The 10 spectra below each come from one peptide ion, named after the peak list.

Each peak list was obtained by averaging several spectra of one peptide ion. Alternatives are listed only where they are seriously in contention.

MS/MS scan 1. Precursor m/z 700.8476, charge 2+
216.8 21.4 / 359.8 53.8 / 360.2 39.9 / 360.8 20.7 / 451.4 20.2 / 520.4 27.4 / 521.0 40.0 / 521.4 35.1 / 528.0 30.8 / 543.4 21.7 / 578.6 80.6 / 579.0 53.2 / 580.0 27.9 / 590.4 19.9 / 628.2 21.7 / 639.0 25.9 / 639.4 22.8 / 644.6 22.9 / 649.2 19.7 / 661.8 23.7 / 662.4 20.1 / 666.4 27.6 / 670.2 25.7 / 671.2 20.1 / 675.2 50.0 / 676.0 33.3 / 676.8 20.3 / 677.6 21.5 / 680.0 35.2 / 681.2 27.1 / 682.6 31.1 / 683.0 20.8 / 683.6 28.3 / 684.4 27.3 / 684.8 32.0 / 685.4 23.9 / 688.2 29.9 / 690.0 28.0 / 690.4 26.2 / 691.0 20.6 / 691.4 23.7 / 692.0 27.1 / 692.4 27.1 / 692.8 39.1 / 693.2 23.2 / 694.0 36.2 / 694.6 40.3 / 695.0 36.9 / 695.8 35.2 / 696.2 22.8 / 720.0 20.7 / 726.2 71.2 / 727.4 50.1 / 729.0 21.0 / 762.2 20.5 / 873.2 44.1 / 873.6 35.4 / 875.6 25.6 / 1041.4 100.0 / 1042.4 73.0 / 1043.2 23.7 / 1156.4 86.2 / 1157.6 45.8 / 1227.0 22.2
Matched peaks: y5 639.0, y6 726.2, y7 873.2, y9 1041.4, y9++ 521.0, y10 1156.4, y10++ 578.6, b3 359.8, b5 528.0, b6 675.2, b7 762.2, a2 216.8, parent-H2O++ 692.0, y9 isotope 1042.4, y10 isotope 1157.6
Candidate sequences:
1. IMDPAFSSTYLR - 0.99
PTMs: none | Residues the ladder does not order: I1-M2, P4-A5, S8-R12

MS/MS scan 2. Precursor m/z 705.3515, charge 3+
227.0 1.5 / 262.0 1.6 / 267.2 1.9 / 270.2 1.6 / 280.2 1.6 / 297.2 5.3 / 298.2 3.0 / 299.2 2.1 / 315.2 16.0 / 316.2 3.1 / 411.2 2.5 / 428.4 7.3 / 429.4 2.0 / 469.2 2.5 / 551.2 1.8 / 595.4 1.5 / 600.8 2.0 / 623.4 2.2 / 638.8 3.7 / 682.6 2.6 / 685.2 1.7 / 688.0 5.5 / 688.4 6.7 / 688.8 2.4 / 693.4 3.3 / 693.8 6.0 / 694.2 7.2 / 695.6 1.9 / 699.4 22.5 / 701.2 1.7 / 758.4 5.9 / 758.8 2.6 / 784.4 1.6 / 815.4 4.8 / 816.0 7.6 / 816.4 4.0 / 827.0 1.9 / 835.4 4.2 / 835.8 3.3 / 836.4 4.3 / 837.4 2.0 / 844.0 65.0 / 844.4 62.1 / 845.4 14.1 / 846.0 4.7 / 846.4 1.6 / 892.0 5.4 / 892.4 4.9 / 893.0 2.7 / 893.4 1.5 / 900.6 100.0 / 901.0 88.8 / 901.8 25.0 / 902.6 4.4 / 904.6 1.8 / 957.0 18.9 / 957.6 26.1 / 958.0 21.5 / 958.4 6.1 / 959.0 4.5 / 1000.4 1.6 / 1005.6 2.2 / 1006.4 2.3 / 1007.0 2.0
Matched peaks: y5 623.4, y13++ 758.4, y14++ 815.4, y15++ 844.0, y16++ 900.6, y17++ 957.0, b3 315.2, b4 428.4, b3-H2O 297.2, b4-NH3 411.2, parent-H2O+++ 699.4, b4 isotope 429.4
Candidate sequences:
1. NSIIGNSQEAYKDAFEISK - 0.99
PTMs: none | Residues the ladder does not order: N1-S2, S7-A14, F15-K19

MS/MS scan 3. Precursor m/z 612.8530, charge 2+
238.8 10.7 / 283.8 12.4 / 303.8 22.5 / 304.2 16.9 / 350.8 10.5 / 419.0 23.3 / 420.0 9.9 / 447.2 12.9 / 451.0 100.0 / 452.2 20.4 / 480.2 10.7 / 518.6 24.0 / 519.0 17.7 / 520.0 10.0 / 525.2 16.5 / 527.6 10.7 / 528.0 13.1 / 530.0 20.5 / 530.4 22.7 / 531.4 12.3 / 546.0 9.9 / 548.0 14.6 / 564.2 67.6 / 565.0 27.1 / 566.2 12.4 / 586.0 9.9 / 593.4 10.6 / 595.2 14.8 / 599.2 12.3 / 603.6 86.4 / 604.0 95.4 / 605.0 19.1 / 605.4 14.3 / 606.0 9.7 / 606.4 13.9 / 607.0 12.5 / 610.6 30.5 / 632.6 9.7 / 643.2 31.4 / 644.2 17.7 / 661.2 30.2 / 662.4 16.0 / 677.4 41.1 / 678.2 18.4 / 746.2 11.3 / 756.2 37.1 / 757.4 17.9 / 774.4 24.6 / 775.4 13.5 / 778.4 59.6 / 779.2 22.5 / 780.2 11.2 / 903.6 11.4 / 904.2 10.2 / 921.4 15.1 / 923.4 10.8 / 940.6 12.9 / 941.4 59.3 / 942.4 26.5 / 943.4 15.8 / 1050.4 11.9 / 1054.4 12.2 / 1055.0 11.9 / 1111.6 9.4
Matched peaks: y2 304.2, y3 451.0, y4 564.2, y5 677.4, y6 778.4, y7 941.4, y8 1054.4, y8++ 528.0, y9 1111.6, b4 447.2, b6 661.2, b7 774.4, b8 921.4, b9 1050.4, y7-H2O 923.4, b6-H2O 643.2, parent-H2O++ 604.0, b7 isotope 775.4, y7 isotope 942.4
Candidate sequences:
1. LGIYTILFER - 0.99
PTMs: none | Residues the ladder does not order: none

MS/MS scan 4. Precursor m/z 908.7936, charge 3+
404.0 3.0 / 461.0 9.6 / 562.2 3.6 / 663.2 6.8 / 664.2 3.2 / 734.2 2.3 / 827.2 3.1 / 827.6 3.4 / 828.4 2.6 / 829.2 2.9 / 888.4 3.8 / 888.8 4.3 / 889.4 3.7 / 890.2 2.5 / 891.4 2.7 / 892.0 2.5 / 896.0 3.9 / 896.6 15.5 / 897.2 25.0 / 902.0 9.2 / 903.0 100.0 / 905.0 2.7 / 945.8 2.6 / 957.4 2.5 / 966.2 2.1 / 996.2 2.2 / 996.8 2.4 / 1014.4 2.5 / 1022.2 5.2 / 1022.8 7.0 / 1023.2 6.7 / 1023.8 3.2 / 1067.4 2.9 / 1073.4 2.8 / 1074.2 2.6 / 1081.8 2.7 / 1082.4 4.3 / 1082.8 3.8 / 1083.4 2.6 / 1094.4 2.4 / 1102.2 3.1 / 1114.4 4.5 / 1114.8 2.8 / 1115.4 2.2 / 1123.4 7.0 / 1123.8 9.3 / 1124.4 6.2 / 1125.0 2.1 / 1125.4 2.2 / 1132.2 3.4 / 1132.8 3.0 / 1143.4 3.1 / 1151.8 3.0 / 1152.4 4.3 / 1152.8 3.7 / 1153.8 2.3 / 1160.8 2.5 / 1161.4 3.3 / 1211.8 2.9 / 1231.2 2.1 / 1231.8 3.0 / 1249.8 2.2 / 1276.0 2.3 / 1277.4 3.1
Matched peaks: y3 404.0, y4 461.0, y5 562.2, y6 663.2, y7 734.2, y13 1277.4, b21-H2O++ 1123.8, parent-H2O+++ 903.0, y6 isotope 664.2
Candidate sequences:
1. LLYEC(cam)NPIAFLIEQAGGTATTGTQR - 0.99
PTMs: carbamidomethylation on C5 | Residues the ladder does not order: L1-I12, E13-T18, T23-R25

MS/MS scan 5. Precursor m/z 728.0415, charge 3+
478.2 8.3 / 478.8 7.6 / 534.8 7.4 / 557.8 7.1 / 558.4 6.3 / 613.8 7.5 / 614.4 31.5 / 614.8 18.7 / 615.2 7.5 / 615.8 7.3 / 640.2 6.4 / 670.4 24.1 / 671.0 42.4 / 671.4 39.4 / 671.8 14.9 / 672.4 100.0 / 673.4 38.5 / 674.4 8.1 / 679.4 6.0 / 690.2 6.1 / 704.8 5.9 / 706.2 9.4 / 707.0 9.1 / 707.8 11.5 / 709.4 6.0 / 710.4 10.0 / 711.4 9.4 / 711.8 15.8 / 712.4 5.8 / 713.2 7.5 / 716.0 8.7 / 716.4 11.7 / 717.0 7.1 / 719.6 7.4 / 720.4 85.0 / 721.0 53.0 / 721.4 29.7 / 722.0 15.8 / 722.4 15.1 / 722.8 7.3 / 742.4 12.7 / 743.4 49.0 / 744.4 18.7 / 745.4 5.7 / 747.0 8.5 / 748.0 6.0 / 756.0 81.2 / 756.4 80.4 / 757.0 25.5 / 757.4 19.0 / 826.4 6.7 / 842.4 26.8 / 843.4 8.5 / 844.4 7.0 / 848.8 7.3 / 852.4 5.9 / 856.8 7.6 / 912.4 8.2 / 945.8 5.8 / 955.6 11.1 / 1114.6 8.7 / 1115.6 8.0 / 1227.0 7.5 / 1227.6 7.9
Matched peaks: y6 672.4, y7 743.4, y8 842.4, y9 955.6, b12 1114.6, b12++ 557.8, b13 1227.6, b13++ 614.8, b14++ 671.0, b15++ 720.4, b16++ 756.0, b19++ 912.4, b16-H2O++ 747.0, y6 isotope 673.4, y7 isotope 744.4, y8 isotope 843.4
Candidate sequences:
1. AGSQQAASENGIIIVAPDTSPR - 0.90
PTMs: none | Residues the ladder does not order: A1-I12, P17-T19, S20-R22

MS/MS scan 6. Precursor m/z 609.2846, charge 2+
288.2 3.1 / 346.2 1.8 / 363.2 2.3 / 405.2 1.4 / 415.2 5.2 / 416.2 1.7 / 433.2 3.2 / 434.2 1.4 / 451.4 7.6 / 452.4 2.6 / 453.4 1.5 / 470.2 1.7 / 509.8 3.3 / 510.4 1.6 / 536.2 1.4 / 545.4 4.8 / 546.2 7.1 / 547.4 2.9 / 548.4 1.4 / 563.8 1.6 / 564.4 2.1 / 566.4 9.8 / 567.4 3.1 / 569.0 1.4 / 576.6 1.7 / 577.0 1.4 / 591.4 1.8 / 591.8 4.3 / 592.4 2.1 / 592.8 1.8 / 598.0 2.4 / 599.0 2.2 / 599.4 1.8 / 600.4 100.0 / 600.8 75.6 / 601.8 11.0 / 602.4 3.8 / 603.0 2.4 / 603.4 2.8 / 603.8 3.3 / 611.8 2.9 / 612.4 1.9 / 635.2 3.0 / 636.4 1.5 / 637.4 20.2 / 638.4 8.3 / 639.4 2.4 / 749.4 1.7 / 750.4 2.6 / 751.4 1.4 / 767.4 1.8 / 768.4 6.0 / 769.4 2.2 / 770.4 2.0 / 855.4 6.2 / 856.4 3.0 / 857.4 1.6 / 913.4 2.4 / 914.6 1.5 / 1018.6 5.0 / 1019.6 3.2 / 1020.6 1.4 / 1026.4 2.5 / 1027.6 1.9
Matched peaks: y2 288.2, y3 451.4, y4 566.4, y5 637.4, y6 768.4, y7 855.4, y8 1018.6, y8++ 509.8, y9++ 545.4, b3 363.2, b4-NH3 433.2, b5-NH3 564.4, b6-NH3 635.2, b8-NH3 913.4, b9-NH3 1026.4, parent-H2O++ 600.4, y3 isotope 452.4, y4 isotope 567.4, y5 isotope 638.4, y6 isotope 769.4, y7 isotope 856.4, b8-NH3 isotope 914.6, y8 isotope 1019.6, b9-NH3 isotope 1027.6
Candidate sequences:
1. QAYSMADYLR - 0.99
PTMs: none | Residues the ladder does not order: L9-R10

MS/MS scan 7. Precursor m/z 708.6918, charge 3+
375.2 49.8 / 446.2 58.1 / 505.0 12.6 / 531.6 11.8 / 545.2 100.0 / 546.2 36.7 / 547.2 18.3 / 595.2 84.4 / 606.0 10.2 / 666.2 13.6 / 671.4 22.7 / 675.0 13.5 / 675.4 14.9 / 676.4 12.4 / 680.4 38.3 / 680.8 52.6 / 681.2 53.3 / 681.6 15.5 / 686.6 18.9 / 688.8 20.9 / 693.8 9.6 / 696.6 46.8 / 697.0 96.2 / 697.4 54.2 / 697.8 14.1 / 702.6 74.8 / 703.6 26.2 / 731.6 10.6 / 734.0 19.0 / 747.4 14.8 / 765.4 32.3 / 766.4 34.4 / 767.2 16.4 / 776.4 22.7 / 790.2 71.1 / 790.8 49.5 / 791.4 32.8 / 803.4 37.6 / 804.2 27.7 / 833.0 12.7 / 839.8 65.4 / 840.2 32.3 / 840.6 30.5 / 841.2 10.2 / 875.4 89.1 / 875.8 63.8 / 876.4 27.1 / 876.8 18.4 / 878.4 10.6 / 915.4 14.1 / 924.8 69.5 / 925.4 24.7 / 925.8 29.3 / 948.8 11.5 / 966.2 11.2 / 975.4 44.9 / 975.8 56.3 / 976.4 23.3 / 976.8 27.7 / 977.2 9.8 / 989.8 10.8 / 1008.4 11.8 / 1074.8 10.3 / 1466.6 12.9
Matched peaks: y3 375.2, y4 446.2, y5 545.2, y12++ 680.8, y14++ 803.4, b6 666.2, b7 765.4, b9 1008.4, b9++ 505.0, b13 1466.6, b13++ 734.0, b14++ 790.2, b15++ 839.8, b16++ 875.4, b17++ 924.8, b18++ 975.8, y12-H2O++ 671.4, b7-H2O 747.4, parent-H2O+++ 702.6, y5 isotope 546.2
Candidate sequences:
1. GFSQVFVDQVDEDIVAVTR - 0.90
PTMs: none | Residues the ladder does not order: G1-V5, D8-Q9, V10-D13

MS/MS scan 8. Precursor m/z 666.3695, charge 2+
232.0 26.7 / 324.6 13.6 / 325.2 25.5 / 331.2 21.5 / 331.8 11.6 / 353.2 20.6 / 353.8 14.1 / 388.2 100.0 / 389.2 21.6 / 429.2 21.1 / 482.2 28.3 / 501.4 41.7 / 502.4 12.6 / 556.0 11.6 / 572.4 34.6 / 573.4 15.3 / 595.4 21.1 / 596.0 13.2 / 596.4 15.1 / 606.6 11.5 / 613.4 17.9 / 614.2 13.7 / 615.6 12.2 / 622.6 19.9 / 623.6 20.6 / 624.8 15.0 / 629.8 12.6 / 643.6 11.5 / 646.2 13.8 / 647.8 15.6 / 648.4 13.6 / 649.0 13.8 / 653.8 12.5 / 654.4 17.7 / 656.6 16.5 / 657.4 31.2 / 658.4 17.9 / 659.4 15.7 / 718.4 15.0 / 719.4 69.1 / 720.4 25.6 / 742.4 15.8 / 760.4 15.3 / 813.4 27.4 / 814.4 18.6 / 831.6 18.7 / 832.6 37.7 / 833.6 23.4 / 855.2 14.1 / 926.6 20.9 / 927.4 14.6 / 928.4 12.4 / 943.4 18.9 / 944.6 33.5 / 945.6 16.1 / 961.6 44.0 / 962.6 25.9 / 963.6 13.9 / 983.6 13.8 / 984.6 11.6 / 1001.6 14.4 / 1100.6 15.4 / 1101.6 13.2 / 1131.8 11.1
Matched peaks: y2 232.0, y3 331.2, y4 388.2, y5 501.4, y6 572.4, y7 719.4, y8 832.6, y9 961.6, y11 1131.8, b6 613.4, b7 760.4, b8 831.6, b9 944.6, b10 1001.6, b11 1100.6, b4-H2O 353.2, b5-H2O 482.2, b6-H2O 595.4, b7-H2O 742.4, b8-H2O 813.4, b9-H2O 926.6, b10-H2O 983.6, parent-H2O++ 657.4, y4 isotope 389.2, y5 isotope 502.4, y6 isotope 573.4, y7 isotope 720.4, b8-H2O isotope 814.4, y8 isotope 833.6, b9-H2O isotope 927.4, b9 isotope 945.6, y9 isotope 962.6, b11 isotope 1101.6
Candidate sequences:
1. EAGIEIFAIGVGR - 0.99
PTMs: none | Residues the ladder does not order: E1-A2, G3-I4, G12-R13

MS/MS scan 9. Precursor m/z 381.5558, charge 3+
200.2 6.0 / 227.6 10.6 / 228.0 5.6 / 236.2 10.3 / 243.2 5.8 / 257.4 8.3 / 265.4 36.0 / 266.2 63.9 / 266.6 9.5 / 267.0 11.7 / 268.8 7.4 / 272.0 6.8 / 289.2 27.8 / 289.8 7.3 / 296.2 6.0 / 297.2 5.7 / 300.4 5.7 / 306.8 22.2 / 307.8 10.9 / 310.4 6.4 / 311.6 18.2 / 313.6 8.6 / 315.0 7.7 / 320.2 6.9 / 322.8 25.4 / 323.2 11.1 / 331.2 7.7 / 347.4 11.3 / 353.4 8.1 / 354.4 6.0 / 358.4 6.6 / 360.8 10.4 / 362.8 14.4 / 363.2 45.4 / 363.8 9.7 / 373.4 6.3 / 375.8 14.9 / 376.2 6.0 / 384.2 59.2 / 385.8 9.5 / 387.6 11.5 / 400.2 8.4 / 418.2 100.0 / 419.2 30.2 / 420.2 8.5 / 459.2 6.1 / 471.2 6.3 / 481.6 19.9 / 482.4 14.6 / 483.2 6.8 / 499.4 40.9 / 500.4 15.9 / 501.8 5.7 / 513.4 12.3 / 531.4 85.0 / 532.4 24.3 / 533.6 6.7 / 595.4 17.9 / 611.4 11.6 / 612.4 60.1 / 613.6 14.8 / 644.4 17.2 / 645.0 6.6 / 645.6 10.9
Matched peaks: y2 289.2, y3 418.2, y4 531.4, y4++ 266.2, y5 644.4, y5++ 322.8, b5 499.4, b6 612.4, b6++ 306.8, b7++ 363.2, y3-H2O 400.2, parent-H2O+++ 375.8, y3 isotope 419.2, b5 isotope 500.4, y4 isotope 532.4, b6 isotope 613.6
Candidate sequences:
1. LANSLLLENR - 0.99
PTMs: none | Residues the ladder does not order: L1-L5, N9-R10

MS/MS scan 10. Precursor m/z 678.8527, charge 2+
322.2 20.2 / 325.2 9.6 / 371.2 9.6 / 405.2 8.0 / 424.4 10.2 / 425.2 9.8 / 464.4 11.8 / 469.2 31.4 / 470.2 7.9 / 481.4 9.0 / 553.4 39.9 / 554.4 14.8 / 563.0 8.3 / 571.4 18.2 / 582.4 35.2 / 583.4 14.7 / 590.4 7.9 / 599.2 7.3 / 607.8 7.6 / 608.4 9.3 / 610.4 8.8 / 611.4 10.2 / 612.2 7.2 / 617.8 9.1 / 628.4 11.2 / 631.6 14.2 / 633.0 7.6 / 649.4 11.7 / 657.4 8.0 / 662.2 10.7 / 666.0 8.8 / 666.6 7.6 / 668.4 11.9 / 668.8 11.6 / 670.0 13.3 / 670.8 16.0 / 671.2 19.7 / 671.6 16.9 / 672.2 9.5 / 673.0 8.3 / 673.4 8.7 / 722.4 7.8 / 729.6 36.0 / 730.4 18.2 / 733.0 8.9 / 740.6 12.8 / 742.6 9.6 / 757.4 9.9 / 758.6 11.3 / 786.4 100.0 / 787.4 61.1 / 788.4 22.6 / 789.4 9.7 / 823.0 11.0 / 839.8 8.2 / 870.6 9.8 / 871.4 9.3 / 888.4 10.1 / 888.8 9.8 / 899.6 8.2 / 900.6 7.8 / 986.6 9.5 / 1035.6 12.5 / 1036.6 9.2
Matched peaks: y2 322.2, y3 469.2, y4 582.4, y5 729.6, y6 786.4, y7 899.6, y8 986.6, y10++ 607.8, b4 371.2, b6 571.4, b7 628.4, b10 1035.6, b6-H2O 553.4, b7-H2O 610.4, b8-H2O 757.4, b9-H2O 870.6, parent-H2O++ 670.0, y3 isotope 470.2, b6-H2O isotope 554.4, y4 isotope 583.4, y5 isotope 730.4, y6 isotope 787.4, b10 isotope 1036.6
Candidate sequences:
1. AAVESIGFIM(ox)FR - 0.99
PTMs: oxidation on M10 | Residues the ladder does not order: V3-E4, F11-R12

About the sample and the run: The sample was taken from Danio rerio. MS2 fragmentation method: CID. Low-resolution MS/MS; allow 0.5 m/z on fragment masses.